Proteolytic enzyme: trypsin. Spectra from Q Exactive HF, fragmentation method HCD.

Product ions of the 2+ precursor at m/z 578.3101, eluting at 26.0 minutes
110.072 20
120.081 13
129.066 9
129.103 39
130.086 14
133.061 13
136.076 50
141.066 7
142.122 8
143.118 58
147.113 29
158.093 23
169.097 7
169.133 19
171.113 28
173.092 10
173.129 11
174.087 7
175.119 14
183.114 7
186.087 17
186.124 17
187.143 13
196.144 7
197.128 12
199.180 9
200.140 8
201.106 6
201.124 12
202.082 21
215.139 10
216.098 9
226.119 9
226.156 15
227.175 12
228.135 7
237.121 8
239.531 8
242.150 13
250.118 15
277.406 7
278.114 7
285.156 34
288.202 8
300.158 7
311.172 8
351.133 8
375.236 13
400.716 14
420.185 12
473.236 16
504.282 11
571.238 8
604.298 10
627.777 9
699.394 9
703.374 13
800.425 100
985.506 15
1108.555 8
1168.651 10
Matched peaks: 175.119 is y1, 375.236 is y3, 703.374 is y6, 800.425 is y7, 400.716 is y7(2+), 985.506 is y9, 171.113 is b2, 285.156 is b3, 158.093 is y1-NH3, 473.236 is y4-NH3, 143.118 is a2, 311.172 is internal PVN
Call: GLNAPVNDLSR [firm]
PTMs: none
Theoretical neutral mass: 1154.6044 Da
Precursor error: +1.1 ppm
Intensity explained: 36%
Bond coverage: 6 of 10
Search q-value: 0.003
Observed mass: 1154.606 Da
Specificity: one end was not made by the enzyme
Residues whose order the peaks leave open: G1-L2, V6-D8, L9-S10